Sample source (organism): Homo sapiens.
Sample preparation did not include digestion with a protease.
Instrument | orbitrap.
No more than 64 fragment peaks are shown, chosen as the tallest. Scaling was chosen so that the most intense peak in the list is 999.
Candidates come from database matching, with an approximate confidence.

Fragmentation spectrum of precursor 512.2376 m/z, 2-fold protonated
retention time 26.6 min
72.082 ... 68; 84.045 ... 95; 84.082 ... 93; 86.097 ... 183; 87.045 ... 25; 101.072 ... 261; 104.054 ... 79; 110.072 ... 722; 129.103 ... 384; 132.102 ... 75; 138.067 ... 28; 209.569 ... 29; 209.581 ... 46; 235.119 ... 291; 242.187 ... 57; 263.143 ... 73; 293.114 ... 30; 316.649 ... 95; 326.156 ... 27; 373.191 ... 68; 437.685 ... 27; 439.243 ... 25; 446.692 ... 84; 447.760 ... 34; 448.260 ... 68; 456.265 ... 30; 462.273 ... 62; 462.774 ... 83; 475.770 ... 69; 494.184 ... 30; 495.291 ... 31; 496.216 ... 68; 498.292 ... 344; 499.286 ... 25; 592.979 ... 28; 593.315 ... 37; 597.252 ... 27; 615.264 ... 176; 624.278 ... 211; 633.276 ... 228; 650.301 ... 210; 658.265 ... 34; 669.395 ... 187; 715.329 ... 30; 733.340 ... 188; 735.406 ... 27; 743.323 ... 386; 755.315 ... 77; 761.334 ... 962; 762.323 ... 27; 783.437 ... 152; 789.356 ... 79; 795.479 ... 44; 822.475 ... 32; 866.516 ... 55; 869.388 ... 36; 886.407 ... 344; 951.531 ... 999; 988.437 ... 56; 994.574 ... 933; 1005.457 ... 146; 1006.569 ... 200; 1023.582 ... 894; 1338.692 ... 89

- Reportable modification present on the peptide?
  Nope.

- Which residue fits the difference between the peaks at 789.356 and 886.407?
  Peak-to-peak difference 97.051; matches proline (P), residue mass 97.053.

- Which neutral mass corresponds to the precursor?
  Evaluating 2 × (m/z − 1.00728) gives 1022.461 Da.

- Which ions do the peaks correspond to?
  y1: 132.102
y2: 263.143
y7: 789.356
y8: 886.407
b2: 235.119
b5: 496.216
b6: 633.276
b7: 761.334
b8++: 446.692
y3-H2O: 373.191
y8-NH3: 869.388
b6-H2O: 615.264
b7-H2O: 743.323
b8-H2O++: 437.685
a7: 733.340
internal PSSSHQ: 624.278
immonium Q-NH3: 84.045
immonium L/I: 86.097
immonium Q: 101.072
immonium M: 104.054
immonium H: 110.072

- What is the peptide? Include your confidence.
  HPSSSHQML - very strong

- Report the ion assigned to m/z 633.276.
  The peak at m/z 633.276 is assigned to b6, which represents the first 6 residues (HPSSSH), charge 1+.

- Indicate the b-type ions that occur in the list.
  b2, b5, b6, b7 and b8.